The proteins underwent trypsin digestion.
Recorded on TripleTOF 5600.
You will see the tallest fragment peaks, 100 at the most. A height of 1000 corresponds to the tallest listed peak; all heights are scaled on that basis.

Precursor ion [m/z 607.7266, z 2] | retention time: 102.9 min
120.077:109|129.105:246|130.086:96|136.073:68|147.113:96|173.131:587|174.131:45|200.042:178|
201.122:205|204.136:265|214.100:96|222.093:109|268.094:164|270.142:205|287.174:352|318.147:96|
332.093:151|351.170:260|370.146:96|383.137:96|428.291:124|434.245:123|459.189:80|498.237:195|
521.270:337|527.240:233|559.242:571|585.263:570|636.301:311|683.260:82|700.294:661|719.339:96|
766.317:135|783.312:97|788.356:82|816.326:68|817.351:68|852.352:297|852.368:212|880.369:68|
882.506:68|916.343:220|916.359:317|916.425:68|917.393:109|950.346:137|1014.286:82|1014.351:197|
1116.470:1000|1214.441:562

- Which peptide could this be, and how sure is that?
  1. SLS(+79.97)M(+15.99)DSFM(+15.99)GK - 98%

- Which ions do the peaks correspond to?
  y1+ at 147.113; y2+ at 204.136; y3+ at 351.170; y4+ at 498.237; y5+ at 585.263; y6+ at 700.294; y8+ at 1014.351; b2+ at 201.122; y1-NH3+ at 130.086; y5-CH4SO+ at 521.270; y6-CH4SO+ at 636.301; y6-NH3+ at 683.260; y8-H3PO4+ at 916.359; b3-H3PO4+ at 270.142; b7-H3PO4+ at 766.317; a2+ at 173.131; prec+ at 1214.441

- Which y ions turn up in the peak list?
  y1, y2, y3, y4, y5, y6 and y8.

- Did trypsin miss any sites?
  No site was missed.

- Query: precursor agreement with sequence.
  Compared with the calculated m/z (607.7271), the error amounts to -0.8 ppm.